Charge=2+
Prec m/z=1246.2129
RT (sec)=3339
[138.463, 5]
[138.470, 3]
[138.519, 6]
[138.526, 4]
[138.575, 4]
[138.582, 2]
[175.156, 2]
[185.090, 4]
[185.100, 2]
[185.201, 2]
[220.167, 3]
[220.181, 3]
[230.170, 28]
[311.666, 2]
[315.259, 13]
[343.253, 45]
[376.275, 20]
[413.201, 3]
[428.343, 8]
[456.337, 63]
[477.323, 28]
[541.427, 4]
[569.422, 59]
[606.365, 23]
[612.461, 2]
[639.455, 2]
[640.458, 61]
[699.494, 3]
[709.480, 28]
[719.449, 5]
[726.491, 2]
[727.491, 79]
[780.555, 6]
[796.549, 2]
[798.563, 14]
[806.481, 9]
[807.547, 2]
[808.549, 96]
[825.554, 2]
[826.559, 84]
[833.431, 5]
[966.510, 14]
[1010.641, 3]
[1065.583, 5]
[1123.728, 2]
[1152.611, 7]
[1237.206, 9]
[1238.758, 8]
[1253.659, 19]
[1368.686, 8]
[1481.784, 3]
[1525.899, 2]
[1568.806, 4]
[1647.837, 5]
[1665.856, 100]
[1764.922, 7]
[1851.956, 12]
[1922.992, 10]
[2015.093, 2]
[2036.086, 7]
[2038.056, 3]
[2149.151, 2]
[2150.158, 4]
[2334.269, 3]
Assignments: 376.275 y1 | 477.323 y2 | 606.365 y3 | 719.449 y4 | 806.481 y5 | 966.510 y6 | 1065.583 y7 | 1152.611 y8 | 1253.659 y9 | 1368.686 y10 | 1568.806 y12 | 1665.856 y13 | 833.431 y13++ | 1764.922 y14 | 1851.956 y15 | 1922.992 y16 | 2036.086 y17 | 2149.151 y18 | 343.253 b1 | 456.337 b2 | 569.422 b3 | 640.458 b4 | 727.491 b5 | 826.559 b6 | 1010.641 b8 | 1123.728 b9 | 1238.758 b10 | 1525.899 b13 | 2015.093 b17 | 1647.837 y13-H2O | 709.480 b5-H2O | 808.549 b6-H2O | 315.259 a1 | 428.343 a2 | 541.427 a3 | 612.461 a4 | 699.494 a5 | 798.563 a6 | 1237.206 precursor-H2O++ | 185.090 int(PS) | 413.201 int(PSLD) | 230.170 whole tag | 2150.158 y18 isotope
Call: (tmt)-LIIASVPSLDTSVC(cam)SIETK(tmt) (favoured, 80%); alternatively (tmt)-LIIASVPSLDTSVC(cam)SLETK(tmt) (outside chance, 20%)
Precursor neutral mass: 2490.411 Da

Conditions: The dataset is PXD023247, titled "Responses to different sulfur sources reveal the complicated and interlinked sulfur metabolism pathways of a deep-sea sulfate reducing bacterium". The sample was sourced from Oceanidesulfovibrio marinus. Sample details: run type: fraction series; strain: CS1; material: cells. Digest: trypsin. Spectra were recorded on Q Exactive Plus using HCD fragmentation.